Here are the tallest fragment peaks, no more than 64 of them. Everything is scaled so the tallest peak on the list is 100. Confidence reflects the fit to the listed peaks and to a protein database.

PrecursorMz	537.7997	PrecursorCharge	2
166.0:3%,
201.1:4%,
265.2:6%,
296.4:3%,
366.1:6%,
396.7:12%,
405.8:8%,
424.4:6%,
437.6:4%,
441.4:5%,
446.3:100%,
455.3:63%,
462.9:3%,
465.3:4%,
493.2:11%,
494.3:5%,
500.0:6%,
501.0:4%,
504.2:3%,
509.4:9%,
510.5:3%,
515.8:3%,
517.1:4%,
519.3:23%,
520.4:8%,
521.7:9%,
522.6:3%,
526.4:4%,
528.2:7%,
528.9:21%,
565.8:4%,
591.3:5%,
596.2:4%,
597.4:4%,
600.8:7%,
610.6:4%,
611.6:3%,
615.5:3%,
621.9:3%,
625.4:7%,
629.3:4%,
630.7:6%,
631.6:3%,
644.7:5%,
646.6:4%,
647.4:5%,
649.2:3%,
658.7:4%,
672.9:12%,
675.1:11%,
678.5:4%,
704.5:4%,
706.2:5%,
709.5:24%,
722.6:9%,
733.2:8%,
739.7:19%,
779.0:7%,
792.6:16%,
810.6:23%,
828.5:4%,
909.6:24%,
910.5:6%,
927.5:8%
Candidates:
1) RPDQLVTVF (confidence 95%)
Modified residues: none; Calculated monoisotopic mass: 1073.5869 Da; Explained intensity: 48%; Protein's organism: Bacillus subtilis; Precursor neutral mass: 1073.585 Da; Termini: one end was not made by the enzyme; Order not fixed by the main ion series: R1-L5
Explained peaks:
166.0,y1
265.2,y2
446.3,b8-H2O 2+
455.3,b8 2+
465.3,y4
528.9,parent-H2O 2+
610.6,b5
709.5,b6
792.6,b7-H2O
810.6,b7
909.6,b8
910.5,b8 isotope

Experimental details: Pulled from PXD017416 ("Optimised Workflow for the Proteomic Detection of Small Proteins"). This sample is of Bacillus subtilis subsp. subtilis str. 168 origin. Recorded for this sample: strain: 168 trp+; material: cells (intracellular proteins); extract: Lys-C digest; method: LTQ Orbitrap Elite, CID. How were the ions fragmented? By CID. The fragment scans are low resolution (about ±0.5 m/z).